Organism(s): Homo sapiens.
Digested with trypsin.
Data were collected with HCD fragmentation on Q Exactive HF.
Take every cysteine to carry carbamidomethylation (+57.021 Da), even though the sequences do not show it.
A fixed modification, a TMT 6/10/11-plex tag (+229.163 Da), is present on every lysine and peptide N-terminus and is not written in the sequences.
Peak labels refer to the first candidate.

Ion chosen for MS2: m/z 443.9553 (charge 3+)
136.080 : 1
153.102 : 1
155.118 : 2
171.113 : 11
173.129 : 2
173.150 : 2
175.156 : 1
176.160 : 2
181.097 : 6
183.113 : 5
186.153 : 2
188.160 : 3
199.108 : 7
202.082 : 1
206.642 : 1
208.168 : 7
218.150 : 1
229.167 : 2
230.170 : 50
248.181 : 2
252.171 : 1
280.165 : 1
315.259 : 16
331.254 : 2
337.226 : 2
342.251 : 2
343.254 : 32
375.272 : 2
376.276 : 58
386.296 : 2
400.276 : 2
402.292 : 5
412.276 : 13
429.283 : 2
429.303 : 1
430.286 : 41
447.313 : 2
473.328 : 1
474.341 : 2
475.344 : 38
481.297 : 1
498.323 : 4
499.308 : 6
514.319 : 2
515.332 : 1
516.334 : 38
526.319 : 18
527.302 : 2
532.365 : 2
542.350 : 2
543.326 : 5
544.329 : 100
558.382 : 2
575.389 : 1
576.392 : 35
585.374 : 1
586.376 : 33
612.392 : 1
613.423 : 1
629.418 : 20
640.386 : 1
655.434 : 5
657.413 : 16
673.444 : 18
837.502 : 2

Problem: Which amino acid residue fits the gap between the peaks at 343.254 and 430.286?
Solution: The step is 87.032; serine (S) has residue mass 87.032 and matches it.

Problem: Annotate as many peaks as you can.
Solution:
m/z 376.276: y1 +K
m/z 475.344: y2 +V
m/z 576.392: y3 +T
m/z 673.444: y4 +P
m/z 337.226: y4++
m/z 343.254: b1 +I
m/z 430.286: b2 +S
m/z 544.329: b3 +N
m/z 657.413: b4 +L
m/z 558.382: y3-H2O
m/z 655.434: y4-H2O
m/z 412.276: b2-H2O
m/z 526.319: b3-H2O
m/z 527.302: b3-NH3
m/z 640.386: b4-NH3
m/z 837.502: b6-H2O
m/z 315.259: a1
m/z 402.292: a2
m/z 516.334: a3
m/z 629.418: a4
m/z 171.113: int PT-CO
m/z 181.097: int PT-H2O
m/z 199.108: int PT
m/z 202.082: int SN
m/z 230.170: tag ion

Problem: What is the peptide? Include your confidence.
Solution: ISNLPTVK (secure, 99%)

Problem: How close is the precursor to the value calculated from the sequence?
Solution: The computed m/z is 443.9551; the error is therefore +0.6 ppm.

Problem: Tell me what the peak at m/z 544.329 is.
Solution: The peak at m/z 544.329 belongs to b3, i.e. the first 3 residues (ISN), charge 1+.

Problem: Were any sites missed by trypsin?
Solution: None.